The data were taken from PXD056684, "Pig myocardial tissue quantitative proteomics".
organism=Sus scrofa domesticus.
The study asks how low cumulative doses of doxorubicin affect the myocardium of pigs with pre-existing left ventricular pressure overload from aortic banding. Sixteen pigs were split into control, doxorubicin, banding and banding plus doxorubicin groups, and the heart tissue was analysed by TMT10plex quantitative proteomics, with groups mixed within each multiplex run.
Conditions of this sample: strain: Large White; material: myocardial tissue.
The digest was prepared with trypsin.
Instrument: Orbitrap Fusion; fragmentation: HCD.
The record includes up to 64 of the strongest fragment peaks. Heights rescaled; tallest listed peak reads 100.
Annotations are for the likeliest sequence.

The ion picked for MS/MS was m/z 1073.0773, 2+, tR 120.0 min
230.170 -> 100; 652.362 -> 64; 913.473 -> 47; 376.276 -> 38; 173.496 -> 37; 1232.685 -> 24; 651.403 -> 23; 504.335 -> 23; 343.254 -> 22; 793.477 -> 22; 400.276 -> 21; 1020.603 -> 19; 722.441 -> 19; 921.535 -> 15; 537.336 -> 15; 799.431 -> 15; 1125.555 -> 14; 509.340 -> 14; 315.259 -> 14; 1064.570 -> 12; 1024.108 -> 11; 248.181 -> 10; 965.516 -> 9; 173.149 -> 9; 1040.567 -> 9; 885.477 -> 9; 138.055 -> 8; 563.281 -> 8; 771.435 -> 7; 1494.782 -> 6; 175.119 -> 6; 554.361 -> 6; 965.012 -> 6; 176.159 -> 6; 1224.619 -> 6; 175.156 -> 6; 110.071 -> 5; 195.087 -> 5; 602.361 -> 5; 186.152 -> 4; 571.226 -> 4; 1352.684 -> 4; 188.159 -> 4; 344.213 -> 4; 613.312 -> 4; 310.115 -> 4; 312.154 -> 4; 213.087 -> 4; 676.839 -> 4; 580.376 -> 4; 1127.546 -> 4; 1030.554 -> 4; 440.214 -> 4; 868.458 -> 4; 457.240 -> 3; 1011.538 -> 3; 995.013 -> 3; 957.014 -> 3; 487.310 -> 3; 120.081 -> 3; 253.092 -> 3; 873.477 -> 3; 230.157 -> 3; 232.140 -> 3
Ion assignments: 376.276: y1 +K(+229.16) | 504.335: y2 +Q | 651.403: y3 +F | 722.441: y4 +A | 793.477: y5 +A | 921.535: y6 +Q | 1020.603: y7 +V | 1232.685: y9 +PD | 343.254: b1 +(+229.16)-L | 400.276: b2 +G | 537.336: b3 +H | 652.362: b4 +D | 799.431: b5 +F | 913.473: b6 +N | 1125.555: b8 +PD | 563.281: b8^2 | 1224.619: b9 +V | 1352.684: b10 +Q | 676.839: b10^2 | 487.310: y2-NH3 | 315.259: a1 | 509.340: a3 | 771.435: a5 | 885.477: a6 | 1064.570: prec-NH3^2 | 195.087: GH internal | 213.087: PD internal | 253.092: HD internal | 310.115: GHD internal | 312.154: PDV internal | 440.214: PDVQ internal | 110.071: immonium H | 120.081: immonium F | 230.170: intact tag
Best hit: (+229.16)-LGHDFNPDVQAAFQK(+229.16) [99%]
Modifications: a TMT 6/10/11-plex tag on the N-terminus and a TMT 6/10/11-plex tag on K15
Chemical formula: C92[13C]8H151N23[15N]2O27
Calculated mass: 2144.1420 Da
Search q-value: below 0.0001
Precursor neutral mass: 2144.140 Da